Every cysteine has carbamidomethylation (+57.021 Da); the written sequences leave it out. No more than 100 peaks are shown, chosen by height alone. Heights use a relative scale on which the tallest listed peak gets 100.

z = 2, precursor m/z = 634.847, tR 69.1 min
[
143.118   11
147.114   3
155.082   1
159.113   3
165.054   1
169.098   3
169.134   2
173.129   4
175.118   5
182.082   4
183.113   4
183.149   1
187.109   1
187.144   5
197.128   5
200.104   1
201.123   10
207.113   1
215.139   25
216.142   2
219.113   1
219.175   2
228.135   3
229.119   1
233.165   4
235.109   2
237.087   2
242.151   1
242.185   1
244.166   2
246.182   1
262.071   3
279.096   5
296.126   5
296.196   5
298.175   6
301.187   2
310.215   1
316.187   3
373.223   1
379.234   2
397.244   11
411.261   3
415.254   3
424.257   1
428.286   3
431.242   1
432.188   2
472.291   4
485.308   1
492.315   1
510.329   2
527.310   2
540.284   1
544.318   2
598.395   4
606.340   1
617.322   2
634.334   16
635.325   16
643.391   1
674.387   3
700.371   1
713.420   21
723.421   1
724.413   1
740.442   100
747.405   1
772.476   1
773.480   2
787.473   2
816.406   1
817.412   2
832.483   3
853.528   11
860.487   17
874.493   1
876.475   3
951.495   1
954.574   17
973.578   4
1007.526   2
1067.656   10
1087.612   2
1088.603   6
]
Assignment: SVK(+14.02)VGIDFLNY, probability 55%
Neutral mass: 1267.679 Da
Explained peaks: 159.11: a2, 169.10: b2-H2O, 182.08: y1, 187.11: b2, 279.10: y2-NH3, 296.13: y2, 411.26: b4-NH3, 428.29: b4, 485.31: b5, 544.32: b10 2+, 598.40: b6, 713.42: b7, 860.49: b8, 973.58: b9, 1087.61: b10

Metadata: Species: Homo sapiens. The protein sample was treated with trypsin for digestion.